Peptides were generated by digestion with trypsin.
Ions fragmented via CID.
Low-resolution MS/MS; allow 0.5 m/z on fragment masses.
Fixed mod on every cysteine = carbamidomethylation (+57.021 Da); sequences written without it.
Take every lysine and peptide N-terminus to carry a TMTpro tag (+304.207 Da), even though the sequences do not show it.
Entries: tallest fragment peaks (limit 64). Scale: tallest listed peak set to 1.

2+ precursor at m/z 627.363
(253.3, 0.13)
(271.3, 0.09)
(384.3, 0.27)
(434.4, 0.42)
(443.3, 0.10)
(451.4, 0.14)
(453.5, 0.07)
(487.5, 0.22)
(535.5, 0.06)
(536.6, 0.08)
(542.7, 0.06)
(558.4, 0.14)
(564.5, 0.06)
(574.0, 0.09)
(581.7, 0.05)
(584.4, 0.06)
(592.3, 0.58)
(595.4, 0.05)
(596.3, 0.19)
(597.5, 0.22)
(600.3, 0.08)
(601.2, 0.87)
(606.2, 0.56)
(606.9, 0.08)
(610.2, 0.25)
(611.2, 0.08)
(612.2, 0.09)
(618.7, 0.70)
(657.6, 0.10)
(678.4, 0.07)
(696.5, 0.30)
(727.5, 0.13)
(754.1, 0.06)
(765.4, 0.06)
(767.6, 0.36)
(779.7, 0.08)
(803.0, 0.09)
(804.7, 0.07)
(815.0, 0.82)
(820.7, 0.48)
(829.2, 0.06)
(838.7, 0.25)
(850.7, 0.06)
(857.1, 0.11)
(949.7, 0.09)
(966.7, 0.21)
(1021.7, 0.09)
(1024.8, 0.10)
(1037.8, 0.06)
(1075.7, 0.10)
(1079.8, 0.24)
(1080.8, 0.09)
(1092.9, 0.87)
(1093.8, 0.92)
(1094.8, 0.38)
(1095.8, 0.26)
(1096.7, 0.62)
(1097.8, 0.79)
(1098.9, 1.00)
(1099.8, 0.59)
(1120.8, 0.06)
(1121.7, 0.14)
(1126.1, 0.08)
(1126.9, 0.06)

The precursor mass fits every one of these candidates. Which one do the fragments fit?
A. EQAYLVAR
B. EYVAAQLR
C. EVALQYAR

Candidate B: EYVAAQLR. How many b and y ions match? 3 for A, 11 for B and 3 for C.

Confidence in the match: 99%
Labelled peaks: {"precursor-H2O++": 618.7, "y7": 820.7, "b1": 434.4, "b4": 767.6, "b3": 696.5, "b5": 838.7, "b7": 1079.8, "b2": 597.5, "y4": 487.5, "b6": 966.7, "y5": 558.4, "y6": 657.6, "b7 iso1": 1080.8, "b6-NH3": 949.7, "b3-H2O": 678.4}